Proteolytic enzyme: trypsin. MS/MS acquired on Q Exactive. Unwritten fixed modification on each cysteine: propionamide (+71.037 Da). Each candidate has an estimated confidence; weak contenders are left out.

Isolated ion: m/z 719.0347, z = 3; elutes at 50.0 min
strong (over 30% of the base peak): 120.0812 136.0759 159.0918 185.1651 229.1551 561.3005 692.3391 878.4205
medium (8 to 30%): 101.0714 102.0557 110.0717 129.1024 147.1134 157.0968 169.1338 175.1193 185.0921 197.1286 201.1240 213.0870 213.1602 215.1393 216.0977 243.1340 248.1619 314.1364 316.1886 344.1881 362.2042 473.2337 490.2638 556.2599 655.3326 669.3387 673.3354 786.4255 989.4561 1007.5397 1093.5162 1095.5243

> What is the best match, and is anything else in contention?
VLETTELLYSQWMAQNTK (confident, 99%)

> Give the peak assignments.
mz,ion
147.1134,y1
248.1619,y2
362.2042,y3
490.2638,y4
561.3005,y5
692.3391,y6
878.4205,y7
1093.5162,y9
213.1602,b2
673.3354,b6
786.4255,b7
129.1024,y1-H2O
473.2337,y4-NH3
989.4561,y8-NH3
655.3326,b6-H2O
185.1651,a2
215.1393,LE-CO internal
216.0977,SQ internal
243.1340,LE internal
101.0714,imm Q
102.0557,imm E
136.0759,imm Y
159.0918,imm W

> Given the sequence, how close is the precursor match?
That is an error of +7.2 ppm, since the calculated m/z is 719.0295.

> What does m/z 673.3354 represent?
The ion b6 accounts for m/z 673.3354: the first 6 residues (VLETTE), charge 1+.